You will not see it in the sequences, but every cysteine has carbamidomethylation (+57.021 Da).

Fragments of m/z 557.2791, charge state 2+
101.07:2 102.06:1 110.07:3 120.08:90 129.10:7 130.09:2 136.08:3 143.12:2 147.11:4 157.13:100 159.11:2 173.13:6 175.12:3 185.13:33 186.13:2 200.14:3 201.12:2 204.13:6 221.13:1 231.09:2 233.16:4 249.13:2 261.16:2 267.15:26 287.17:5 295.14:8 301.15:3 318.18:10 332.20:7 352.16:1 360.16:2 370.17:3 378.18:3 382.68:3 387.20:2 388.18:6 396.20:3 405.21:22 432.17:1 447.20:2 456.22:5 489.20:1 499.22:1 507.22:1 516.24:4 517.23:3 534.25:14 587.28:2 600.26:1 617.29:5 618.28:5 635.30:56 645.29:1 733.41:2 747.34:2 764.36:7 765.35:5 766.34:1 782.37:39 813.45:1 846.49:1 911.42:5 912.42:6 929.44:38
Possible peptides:
- AIFFTESNGK, probable, 90%
Cleavages seen: 8 of 9
Species: Saccharomyces cerevisiae
What each peak is: 147.11 = y1 | 204.13 = y2 | 318.18 = y3 | 405.21 = y4 | 534.25 = y5 | 635.30 = y6 | 782.37 = y7 | 929.44 = y8 | 185.13 = b2 | 332.20 = b3 | 129.10 = y1-H2O | 130.09 = y1-NH3 | 301.15 = y3-NH3 | 387.20 = y4-H2O | 388.18 = y4-NH3 | 516.24 = y5-H2O | 517.23 = y5-NH3 | 617.29 = y6-H2O | 618.28 = y6-NH3 | 764.36 = y7-H2O | 765.35 = y7-NH3 | 382.68 = y7-H2O 2+ | 911.42 = y8-H2O | 456.22 = y8-H2O 2+ | 157.13 = a2 | 233.16 = internal IF-CO | 261.16 = internal IF | 267.15 = internal FF-CO | 295.14 = internal FF | 378.18 = internal FFT-H2O | 396.20 = internal FFT | 432.17 = internal TESN | 102.06 = imm E | 120.08 = imm F

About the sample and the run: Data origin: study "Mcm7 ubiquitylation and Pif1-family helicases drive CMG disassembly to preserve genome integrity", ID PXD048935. Species sampled: Saccharomyces cerevisiae. The sample: strain: W303 background; material: cell extract immunoprecipitate; time: mid S-phase; extract: IgG immunoprecipitation, gel lane cut into 40 slices. The protein sample was treated with trypsin for digestion. Measured on Orbitrap Exploris 480.